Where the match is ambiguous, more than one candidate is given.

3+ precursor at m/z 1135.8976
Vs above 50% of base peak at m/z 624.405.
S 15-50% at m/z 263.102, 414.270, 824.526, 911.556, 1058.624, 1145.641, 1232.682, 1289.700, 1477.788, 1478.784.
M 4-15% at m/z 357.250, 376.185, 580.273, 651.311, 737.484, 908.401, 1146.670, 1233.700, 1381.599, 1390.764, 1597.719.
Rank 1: DFIGFAQETSDGLSEFAISTGSSFSSLPLGPIK (99%)
Modifications: none
Molecular formula: C154H233N35O52
Precursor error: +1.3 ppm
Explained intensity: 95%
Backbone bonds with an ion: 18 of 32
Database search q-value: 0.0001
From protein: Clustered mitochondria protein 1 (CLU1, Q03690)
Protein positions: 122-154
Observed mass: 3404.671 Da
Order taken from the database: D1-F2, G4-F5, Q7-E8, T9-E15, F16-I18, P28-L29, P31-K33
Labelled peaks:
ion	m/z
b2	263.102
y3	357.250
b3	376.185
y4	414.270
b5	580.273
y6	624.405
b6	651.311
y7	737.484
y8	824.526
b8	908.401
y9	911.556
y10	1058.624
y11	1145.641
y12	1232.682
y13	1289.700
y14	1390.764
y15	1477.788
y15 M+1	1478.784
b15	1597.719

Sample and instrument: The sample analysed here came from Saccharomyces cerevisiae. The sample: strain: BY4741; material: cells; genotype: ARD1-protein A tagged; treatment: bait Ard1p (NatA); extract: IgG affinity purification of translating ribosomes (sel-TRAP). Cleaved with trypsin. Mass spectrometer Q Exactive, fragmentation HCD.